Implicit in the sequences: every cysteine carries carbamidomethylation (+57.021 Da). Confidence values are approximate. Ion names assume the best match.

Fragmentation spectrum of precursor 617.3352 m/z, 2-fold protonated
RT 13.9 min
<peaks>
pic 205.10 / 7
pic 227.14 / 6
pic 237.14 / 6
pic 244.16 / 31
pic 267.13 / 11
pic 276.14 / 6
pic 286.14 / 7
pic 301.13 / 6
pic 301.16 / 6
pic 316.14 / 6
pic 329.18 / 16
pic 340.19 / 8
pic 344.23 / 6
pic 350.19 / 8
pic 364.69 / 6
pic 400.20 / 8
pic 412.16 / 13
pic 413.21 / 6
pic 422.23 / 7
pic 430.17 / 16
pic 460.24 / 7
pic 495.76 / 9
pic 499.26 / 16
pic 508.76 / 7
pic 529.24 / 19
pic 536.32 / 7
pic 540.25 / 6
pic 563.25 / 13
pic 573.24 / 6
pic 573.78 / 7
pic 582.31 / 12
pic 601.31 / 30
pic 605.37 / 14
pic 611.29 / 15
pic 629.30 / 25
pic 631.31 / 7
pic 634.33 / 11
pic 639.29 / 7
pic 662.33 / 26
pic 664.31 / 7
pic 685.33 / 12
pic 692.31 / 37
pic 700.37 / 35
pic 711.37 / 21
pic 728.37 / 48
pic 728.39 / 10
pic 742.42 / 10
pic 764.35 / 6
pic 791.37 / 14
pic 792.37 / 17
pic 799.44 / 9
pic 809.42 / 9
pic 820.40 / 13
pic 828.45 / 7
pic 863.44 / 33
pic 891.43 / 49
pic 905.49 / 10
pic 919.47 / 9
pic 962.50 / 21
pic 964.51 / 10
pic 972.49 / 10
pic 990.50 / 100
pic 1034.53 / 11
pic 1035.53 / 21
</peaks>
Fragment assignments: [(244.16, "y2 +PK"), (605.37, "y5 +VYV"), (742.42, "y6 +H"), (905.49, "y7 +Y"), (1034.53, "y8 +E"), (329.18, "b3 +AKE"), (629.30, "b5 +YH"), (728.37, "b6 +V"), (364.69, "b6(2+)"), (891.43, "b7 +Y"), (990.50, "b8 +V"), (495.76, "b8(2+)"), (227.14, "y2-NH3"), (508.76, "y8-H2O(2+)"), (611.29, "b5-H2O"), (972.49, "b8-H2O"), (601.31, "a5"), (700.37, "a6"), (863.44, "a7"), (400.20, "int YHV"), (412.16, "int EYH-H2O"), (430.17, "int EYH"), (529.24, "int EYHV")]
Best hit: AKEYHVYVPK, 0.99
Mods: none; Error: +0.4 ppm; Backbone bonds with an ion: 7 of 9; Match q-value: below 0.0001; Measured neutral mass: 1232.656 Da

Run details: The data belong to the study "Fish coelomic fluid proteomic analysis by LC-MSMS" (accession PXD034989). Protease: trypsin. Spectrometer: timsTOF Pro.